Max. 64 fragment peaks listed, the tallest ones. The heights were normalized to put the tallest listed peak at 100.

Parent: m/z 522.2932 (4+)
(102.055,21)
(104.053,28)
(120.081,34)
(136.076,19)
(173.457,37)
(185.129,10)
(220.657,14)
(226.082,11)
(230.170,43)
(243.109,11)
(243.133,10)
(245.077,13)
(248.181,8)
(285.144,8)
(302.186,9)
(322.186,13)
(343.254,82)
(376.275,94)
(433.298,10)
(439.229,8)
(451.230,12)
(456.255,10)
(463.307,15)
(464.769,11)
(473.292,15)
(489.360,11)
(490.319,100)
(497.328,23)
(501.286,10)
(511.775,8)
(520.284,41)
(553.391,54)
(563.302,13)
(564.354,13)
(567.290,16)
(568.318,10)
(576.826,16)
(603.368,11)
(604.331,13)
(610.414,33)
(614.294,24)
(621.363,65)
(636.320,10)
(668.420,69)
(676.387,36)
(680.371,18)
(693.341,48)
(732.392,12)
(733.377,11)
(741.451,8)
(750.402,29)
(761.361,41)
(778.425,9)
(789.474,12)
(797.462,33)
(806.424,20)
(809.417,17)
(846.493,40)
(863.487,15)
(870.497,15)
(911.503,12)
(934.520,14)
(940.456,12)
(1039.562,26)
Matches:
1. (+229.16)-LPIDENQLALEMNK(+229.16)	probable
Mass error: -5.2 ppm
Share of listed intensity explained: 52%
Bond coverage: 12 of 13
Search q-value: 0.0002
From protein: Neprilysin (MME, P08473)
Protein positions: 262-275
Taxon: Homo sapiens
Annotated peaks:
(102.055,21) = imm E
(104.053,28) = imm M
(120.081,34) = ?
(136.076,19) = ?
(173.457,37) = ?
(185.129,10) = internal LA
(220.657,14) = ?
(226.082,11) = ?
(230.170,43) = intact tag
(243.109,11) = internal NQ
(243.133,10) = internal LE
(245.077,13) = internal DE
(248.181,8) = ?
(285.144,8) = ?
(302.186,9) = ?
(322.186,13) = ?
(343.254,82) = b1
(376.275,94) = y1
(433.298,10) = ?
(439.229,8) = ?
(451.230,12) = ?
(456.255,10) = ?
(463.307,15) = ?
(464.769,11) = ?
(473.292,15) = y2-NH3
(489.360,11) = ?
(490.319,100) = y2
(497.328,23) = ?
(501.286,10) = ?
(511.775,8) = ?
(520.284,41) = ?
(553.391,54) = b3
(563.302,13) = ?
(564.354,13) = ?
(567.290,16) = ?
(568.318,10) = ?
(576.826,16) = ?
(603.368,11) = ?
(604.331,13) = y3-NH3
(610.414,33) = ?
(614.294,24) = ?
(621.363,65) = y3
(636.320,10) = ?
(668.420,69) = b4
(676.387,36) = ?
(680.371,18) = ?
(693.341,48) = ?
(732.392,12) = y4-H2O
(733.377,11) = y4-NH3
(741.451,8) = ?
(750.402,29) = y4
(761.361,41) = ?
(778.425,9) = ?
(789.474,12) = ?
(797.462,33) = b5
(806.424,20) = ?
(809.417,17) = ?
(846.493,40) = ?
(863.487,15) = y5
(870.497,15) = ?
(911.503,12) = b6
(934.520,14) = y6
(940.456,12) = ?
(1039.562,26) = b7
Probably co-isolated: (+229.16)-QYDGIFYEFR, 3+, precursor 522.93. Ions: y2 322.186, y3 451.230, y4 614.294, b3 636.320, b4 693.341, y5 761.361, b5 806.424

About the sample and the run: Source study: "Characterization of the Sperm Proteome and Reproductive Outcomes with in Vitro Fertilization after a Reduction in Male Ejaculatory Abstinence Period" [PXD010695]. Material from Homo sapiens was analysed. Sample details: material: sperm from semen; clinical group: normal. Digestion protease: trypsin. Spectra were recorded on Orbitrap Fusion using HCD fragmentation.